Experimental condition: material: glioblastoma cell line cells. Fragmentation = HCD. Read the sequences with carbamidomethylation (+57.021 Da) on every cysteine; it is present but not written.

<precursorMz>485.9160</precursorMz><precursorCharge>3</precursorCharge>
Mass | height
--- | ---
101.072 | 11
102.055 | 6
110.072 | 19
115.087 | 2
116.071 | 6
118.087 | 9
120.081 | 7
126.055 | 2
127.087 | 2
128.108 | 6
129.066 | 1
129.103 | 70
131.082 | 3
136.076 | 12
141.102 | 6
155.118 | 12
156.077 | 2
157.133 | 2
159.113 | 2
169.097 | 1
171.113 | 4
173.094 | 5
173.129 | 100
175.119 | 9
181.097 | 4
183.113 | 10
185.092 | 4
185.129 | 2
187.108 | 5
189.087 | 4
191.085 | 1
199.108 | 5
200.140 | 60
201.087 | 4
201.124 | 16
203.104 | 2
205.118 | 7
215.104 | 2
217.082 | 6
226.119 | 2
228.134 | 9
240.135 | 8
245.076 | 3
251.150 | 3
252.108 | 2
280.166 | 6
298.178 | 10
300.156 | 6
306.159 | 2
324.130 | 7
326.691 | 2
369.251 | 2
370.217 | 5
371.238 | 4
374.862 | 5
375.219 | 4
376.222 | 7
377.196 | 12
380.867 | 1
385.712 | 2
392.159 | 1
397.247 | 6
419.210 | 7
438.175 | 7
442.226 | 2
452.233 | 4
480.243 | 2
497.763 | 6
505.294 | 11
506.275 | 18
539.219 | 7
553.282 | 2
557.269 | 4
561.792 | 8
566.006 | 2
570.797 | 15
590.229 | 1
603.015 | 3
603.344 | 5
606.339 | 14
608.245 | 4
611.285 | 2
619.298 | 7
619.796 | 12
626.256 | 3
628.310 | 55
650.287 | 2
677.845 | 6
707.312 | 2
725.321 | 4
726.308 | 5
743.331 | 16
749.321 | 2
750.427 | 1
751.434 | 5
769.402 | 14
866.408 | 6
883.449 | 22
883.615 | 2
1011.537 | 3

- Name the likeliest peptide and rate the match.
  1. TVDEKNYTKAMR | 99%

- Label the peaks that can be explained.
  a2: 173.129
int KA: 200.140
y10++: 628.310
y7: 883.449
y8++: 506.275
b2: 201.124
y9++: 570.797
y6: 769.402
y5: 606.339
y3: 377.196
immonium Y: 136.076
y10-NH3++: 619.796
y4: 505.294
b2-H2O: 183.113
y1: 175.119
y9-H2O++: 561.792
y10+++: 419.210
y10-H2O++: 619.298
immonium E: 102.055
int DE-CO: 217.082
y11++: 677.845
y8-NH3++: 497.763
int VD-CO: 187.108
y11+++: 452.233
int DE: 245.076
y8: 1011.537
y2: 306.159
y7++: 442.226
int VD: 215.104
p-NH3+++: 480.243
y9+++: 380.867